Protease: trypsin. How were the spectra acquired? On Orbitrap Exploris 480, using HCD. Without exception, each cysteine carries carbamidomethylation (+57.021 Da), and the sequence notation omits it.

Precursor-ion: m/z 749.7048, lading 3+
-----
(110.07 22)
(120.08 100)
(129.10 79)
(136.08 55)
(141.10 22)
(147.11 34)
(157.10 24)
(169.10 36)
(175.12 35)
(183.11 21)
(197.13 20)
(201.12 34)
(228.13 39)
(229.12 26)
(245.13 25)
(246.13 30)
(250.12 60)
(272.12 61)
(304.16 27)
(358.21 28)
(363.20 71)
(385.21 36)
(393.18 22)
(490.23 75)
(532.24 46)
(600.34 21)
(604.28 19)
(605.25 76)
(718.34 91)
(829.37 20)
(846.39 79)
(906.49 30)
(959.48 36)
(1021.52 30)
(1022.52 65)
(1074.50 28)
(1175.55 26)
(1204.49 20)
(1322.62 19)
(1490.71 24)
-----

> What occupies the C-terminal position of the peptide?
R, that is, arginine.

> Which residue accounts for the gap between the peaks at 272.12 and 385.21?
The difference is 113.09, which corresponds to leucine or isoleucine (L/I), residue mass 113.08.

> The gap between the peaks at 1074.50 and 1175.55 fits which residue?
Peak-to-peak difference 101.05; matches threonine (T), residue mass 101.05.

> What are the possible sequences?
GVDLVCIPAFTDIQIDGEER - 99%

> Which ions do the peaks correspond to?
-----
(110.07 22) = ?
(120.08 100) = immonium F
(129.10 79) = a2
(136.08 55) = ?
(141.10 22) = int(PA-CO)
(147.11 34) = ?
(157.10 24) = b2
(169.10 36) = int(PA)
(175.12 35) = y1
(183.11 21) = ?
(197.13 20) = ?
(201.12 34) = int(DL-CO)
(228.13 39) = ?
(229.12 26) = int(DL)
(245.13 25) = ?
(246.13 30) = ?
(250.12 60) = ?
(272.12 61) = b3
(304.16 27) = y2
(358.21 28) = ?
(363.20 71) = ?
(385.21 36) = b4
(393.18 22) = ?
(490.23 75) = y4
(532.24 46) = int(PAFTD)
(600.34 21) = ?
(604.28 19) = ?
(605.25 76) = y5
(718.34 91) = y6
(829.37 20) = y7-NH3
(846.39 79) = y7
(906.49 30) = ?
(959.48 36) = y8
(1021.52 30) = ?
(1022.52 65) = ?
(1074.50 28) = y9
(1175.55 26) = y10
(1204.49 20) = ?
(1322.62 19) = y11
(1490.71 24) = y13
-----

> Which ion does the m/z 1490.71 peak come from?
m/z 1490.71: y13, the last 13 residues (PAFTDIQIDGEER), charge 1+.

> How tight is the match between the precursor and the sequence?
The m/z should be 749.7036 in theory, so the error is +1.6 ppm.